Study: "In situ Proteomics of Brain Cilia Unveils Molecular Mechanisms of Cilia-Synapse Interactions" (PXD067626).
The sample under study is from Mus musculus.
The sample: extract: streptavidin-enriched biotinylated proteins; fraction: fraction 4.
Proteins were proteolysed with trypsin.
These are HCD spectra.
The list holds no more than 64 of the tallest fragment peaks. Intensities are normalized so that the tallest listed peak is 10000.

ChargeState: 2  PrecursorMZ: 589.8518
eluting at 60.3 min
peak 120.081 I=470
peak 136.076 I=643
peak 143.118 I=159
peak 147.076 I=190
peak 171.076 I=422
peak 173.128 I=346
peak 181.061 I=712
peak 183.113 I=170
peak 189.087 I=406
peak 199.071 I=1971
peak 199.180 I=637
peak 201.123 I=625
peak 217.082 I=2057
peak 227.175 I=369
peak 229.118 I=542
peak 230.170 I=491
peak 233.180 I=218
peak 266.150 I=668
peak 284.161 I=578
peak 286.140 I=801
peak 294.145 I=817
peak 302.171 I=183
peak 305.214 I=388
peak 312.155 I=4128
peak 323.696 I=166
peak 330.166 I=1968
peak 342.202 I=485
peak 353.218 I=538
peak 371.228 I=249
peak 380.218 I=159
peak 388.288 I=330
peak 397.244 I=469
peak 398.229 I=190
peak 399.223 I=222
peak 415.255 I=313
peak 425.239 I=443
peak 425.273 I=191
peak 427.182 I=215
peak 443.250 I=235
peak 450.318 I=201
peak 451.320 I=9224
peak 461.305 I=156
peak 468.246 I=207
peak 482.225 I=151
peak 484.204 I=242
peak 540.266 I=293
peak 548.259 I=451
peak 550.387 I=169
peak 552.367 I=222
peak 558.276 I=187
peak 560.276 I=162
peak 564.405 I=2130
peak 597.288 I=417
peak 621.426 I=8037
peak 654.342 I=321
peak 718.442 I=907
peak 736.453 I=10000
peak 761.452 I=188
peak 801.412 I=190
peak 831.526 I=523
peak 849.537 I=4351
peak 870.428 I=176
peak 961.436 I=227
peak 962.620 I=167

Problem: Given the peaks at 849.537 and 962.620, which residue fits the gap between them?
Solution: A gap of 113.083 fits leucine or isoleucine (L/I), residue mass 113.084.

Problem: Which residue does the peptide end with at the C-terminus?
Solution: Lysine (K).

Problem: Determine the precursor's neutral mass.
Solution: Taking the proton mass 1.00728 off the m/z and then multiplying by 2 gives 1177.689 Da.

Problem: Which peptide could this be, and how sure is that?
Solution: ESILDGLK[+304.2071]
ID confidence: good, 85%
Runners-up: ESLIDGIK[+304.2071], speculative, 15%
The sequence fits with Ile and with Leu.

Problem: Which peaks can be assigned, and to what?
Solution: int SI-CO (173.128), int SI-H2O (183.113), a2 (189.087), b2-H2O (199.071), int IL-CO (199.180), int SI (201.123), b2 (217.082), int IL (227.175), int LD (229.118), int LDG (286.140), a3 (302.171), whole tag (305.214), b3-H2O (312.155), b3 (330.166), int ILD (342.202), int ILDG (399.223), a4 (415.255), b4-H2O (425.239), y5++ (425.273), b4 (443.250), y1 (451.320), b5-H2O (540.266), b5 (558.276), y2 (564.405), b6-H2O (597.288), y3 (621.426), y4-H2O (718.442), y4 (736.453), y5-H2O (831.526), y5 (849.537), y6 (962.620)

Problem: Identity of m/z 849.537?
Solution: m/z 849.537 = y5; the last 5 residues (LDGLK), charge 1+.

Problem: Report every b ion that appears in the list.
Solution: b2, b3, b4 and b5.

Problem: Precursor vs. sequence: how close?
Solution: Against the calculated m/z of 589.8512, the error is +1.0 ppm.